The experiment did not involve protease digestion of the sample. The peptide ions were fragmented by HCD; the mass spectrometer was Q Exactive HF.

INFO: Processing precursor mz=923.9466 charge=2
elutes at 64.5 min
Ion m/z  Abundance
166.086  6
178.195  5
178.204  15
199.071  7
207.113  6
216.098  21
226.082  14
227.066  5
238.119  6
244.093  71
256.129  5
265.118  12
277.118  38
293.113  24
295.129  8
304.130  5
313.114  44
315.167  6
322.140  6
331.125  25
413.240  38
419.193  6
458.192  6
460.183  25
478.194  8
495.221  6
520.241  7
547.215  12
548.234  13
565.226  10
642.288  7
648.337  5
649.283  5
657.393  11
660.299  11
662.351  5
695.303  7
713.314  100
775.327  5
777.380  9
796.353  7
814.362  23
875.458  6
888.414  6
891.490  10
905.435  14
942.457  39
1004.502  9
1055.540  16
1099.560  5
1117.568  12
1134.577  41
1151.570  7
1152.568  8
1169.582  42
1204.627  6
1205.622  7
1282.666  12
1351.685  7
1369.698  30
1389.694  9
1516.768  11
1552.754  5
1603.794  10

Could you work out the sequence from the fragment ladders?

The uncharged mass of the precursor at m/z 923.9466 (2+) is 1845.879 Da.

Beginning at water plus a proton (19.018), read the y ions from the C-terminus:
y1 166.086: +147.068 = F
y2 295.129: +129.043 = E
y3 458.192: +163.063 = Y
y(n) 713.314: +255.122 = a gap that this step does not resolve
y(n) 814.362: +101.048 = T
y(n) 942.457: +128.095 = K
y(n) 1055.540: +113.083 = L/I
y(n) 1169.582: +114.042 = N
y(n) 1282.666: +113.084 = L/I
y(n) 1369.698: +87.032 = S
y(n) 1516.768: +147.070 = F
y(n) 1603.794: +87.026 = S
Delta (MH+ - last y): 243.09 = tentatively D + Q, or E + N, or G + W, order unknown

Beginning at a proton (1.007), read the b ions from the N-terminus:
b2 244.093: +243.086 = tentatively D + Q, or E + N, or G + W, order unknown
b3 331.125: +87.032 = S
b4 478.194: +147.069 = F
b5 565.226: +87.032 = S
b(n) 905.435: +340.209 = a gap that this step does not resolve
b(n) 1134.577: +229.142 = tentatively K + T, order unknown
b(n) 1389.694: +255.117 = a gap that this step does not resolve
b(n) 1552.754: +163.060 = Y
Beyond the last b ion, up to the whole peptide (MH+, less water): 276.12 = tentatively E + F, order unknown

From these steps alone: <243.086>SFSLNLKT<255.117>YEF. I and L are not distinguished.

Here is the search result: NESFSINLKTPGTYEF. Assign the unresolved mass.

243.086: NE, 243.086 by calculation
255.117: PGT, 255.122 by calculation
Its calculated mass is 1845.878 Da, and the precursor gives 1845.879.

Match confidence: secure, 99%
Interpreted peaks: {"166.086": "y1", "295.129": "y2", "458.192": "y3", "713.314": "y6", "814.362": "y7", "942.457": "y8", "1055.540": "y9", "1169.582": "y10", "1282.666": "y11", "1369.698": "y12", "1516.768": "y13", "1603.794": "y14", "244.093": "b2", "331.125": "b3", "478.194": "b4", "565.226": "b5", "905.435": "b8", "1134.577": "b10", "1389.694": "b13", "1552.754": "b14", "277.118": "y2-H2O", "695.303": "y6-H2O", "796.353": "y7-H2O", "1151.570": "y10-H2O", "1351.685": "y12-H2O", "226.082": "b2-H2O", "227.066": "b2-NH3", "313.114": "b3-H2O", "460.183": "b4-H2O", "547.215": "b5-H2O", "660.299": "b6-H2O", "775.327": "b7-NH3", "888.414": "b8-NH3", "216.098": "a2", "238.119": "TPG-H2O internal", "256.129": "TPG internal", "265.118": "TY internal", "293.113": "YE internal", "304.130": "SFS-H2O internal", "315.167": "SIN internal", "322.140": "SFS internal", "419.193": "PGTY internal", "548.234": "PGTYE internal", "1152.568": "y10-H2O M+1"}